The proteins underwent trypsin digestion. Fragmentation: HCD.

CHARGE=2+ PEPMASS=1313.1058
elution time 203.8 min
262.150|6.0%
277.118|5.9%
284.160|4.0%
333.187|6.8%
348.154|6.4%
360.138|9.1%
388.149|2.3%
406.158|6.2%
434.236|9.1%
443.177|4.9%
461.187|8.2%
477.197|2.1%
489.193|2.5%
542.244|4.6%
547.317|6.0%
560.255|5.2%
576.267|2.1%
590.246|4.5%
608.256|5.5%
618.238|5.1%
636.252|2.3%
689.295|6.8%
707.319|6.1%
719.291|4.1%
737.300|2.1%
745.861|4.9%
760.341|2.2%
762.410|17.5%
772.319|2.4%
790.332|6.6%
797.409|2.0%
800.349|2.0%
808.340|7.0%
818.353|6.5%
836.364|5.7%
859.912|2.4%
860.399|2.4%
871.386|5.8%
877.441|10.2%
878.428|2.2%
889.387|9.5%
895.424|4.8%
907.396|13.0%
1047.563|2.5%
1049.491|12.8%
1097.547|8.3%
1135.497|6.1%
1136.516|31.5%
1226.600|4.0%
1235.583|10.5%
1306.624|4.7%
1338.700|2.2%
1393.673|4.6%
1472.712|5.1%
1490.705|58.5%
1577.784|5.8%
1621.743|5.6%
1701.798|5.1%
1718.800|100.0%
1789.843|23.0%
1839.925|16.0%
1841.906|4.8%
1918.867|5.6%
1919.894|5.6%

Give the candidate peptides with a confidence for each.
VTTEEFEAPMPSAVSGDDSQLTASR 0.99

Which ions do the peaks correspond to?
1718.80 = y(17), 1490.71 = y(15), 1136.52 = y(11), 1789.84 = y(18), 762.41 = y(7), 907.40 = b(8), 1049.49 = y(10), 1235.58 = y(12), 877.44 = y(8), 889.39 = b(8)-H2O, 360.14 = int. TEE, 434.24 = y(4), 461.19 = int. TTEE, 333.19 = y(3), 818.35 = b(7)-H2O, 348.15 = int. FEA, 406.16 = int. EEF, 1135.50 = b(10), 707.32 = b(6), 262.15 = y(2), 547.32 = y(5), 277.12 = int. EF, 836.36 = b(7), 1621.74 = y(16), 1918.87 = y(19), 560.26 = b(5), 1472.71 = y(15)-H2O, 745.86 = y(15)++, 895.42 = y(18)++, 1306.62 = y(13), 1393.67 = y(14), 542.24 = b(5)-H2O, 284.16 = b(3)-H2O, 859.91 = y(17)++, 860.40 = y(8)-NH3, 388.15 = int. EEF-H2O, 477.20 = int. EFEA